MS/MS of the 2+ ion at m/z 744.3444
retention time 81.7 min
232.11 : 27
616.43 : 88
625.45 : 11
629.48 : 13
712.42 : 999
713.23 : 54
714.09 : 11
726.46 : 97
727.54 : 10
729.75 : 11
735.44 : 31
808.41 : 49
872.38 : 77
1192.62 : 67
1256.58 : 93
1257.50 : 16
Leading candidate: (tmt)-M(ox)YGC(cam)DVGLDGR [toss-up]
Neutral mass: 1486.674 Da
Matched peaks:
ion	m/z
y2	232.11
y6	616.43
precursor-H2O 2+	735.44
b5	872.38
b9	1256.58
b9 isotope	1257.50

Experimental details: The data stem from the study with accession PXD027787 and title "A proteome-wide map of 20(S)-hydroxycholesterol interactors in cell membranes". Sample origin: Mus musculus. Enzymatic digestion was performed using trypsin. Dissociation method: CID. Low-resolution MS/MS; allow 0.5 m/z on fragment masses.